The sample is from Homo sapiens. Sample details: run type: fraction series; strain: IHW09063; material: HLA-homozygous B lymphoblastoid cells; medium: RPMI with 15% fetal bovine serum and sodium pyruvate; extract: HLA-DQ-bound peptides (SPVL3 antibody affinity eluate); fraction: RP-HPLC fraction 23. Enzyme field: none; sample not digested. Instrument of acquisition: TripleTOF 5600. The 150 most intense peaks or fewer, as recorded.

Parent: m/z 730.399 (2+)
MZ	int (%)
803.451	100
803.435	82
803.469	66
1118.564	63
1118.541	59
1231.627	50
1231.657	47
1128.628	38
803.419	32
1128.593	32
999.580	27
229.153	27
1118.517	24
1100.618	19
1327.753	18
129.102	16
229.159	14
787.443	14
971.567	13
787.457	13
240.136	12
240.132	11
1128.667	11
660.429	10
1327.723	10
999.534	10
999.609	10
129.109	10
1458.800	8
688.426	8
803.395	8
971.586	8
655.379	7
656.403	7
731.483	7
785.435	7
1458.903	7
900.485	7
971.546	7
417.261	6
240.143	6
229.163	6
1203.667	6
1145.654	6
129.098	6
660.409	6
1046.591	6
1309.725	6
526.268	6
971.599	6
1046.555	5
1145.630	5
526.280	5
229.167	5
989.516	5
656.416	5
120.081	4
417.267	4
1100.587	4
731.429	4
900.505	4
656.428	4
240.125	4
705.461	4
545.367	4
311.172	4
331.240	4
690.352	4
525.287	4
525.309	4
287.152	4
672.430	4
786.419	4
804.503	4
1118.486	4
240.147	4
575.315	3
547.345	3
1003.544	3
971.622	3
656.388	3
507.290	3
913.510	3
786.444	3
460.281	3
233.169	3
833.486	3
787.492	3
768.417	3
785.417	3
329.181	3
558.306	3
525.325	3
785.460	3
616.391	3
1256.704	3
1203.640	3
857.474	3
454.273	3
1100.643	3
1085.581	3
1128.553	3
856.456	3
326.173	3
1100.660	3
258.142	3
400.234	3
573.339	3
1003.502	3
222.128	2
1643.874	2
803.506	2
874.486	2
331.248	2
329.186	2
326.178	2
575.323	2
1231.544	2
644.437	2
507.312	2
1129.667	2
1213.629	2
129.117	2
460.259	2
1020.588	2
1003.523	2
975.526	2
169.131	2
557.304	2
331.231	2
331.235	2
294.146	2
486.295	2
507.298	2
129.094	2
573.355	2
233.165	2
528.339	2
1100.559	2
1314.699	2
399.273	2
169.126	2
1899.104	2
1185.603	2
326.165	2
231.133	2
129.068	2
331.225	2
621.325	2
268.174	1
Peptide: FIRGVVDSEDLPL [0.99]
Modified residues: none
Elemental formula: C66H106N16O21
Intensity explained: 16%
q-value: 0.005
Marked peaks: 120.081 F immonium, 229.153 y2, 233.169 a2, 400.234 b3-NH3, 417.261 b3, 573.355 b5, 655.379 b6-NH3, 656.388 b6-NH3 M+1, 672.430 b6, 787.443 b7, 856.456 b8-H2O, 857.474 b8-H2O M+1, 874.486 b8, 975.526 a9, 1003.523 b9, 1118.541 b10, 1203.640 a11, 1213.629 b11-H2O, 1231.627 b11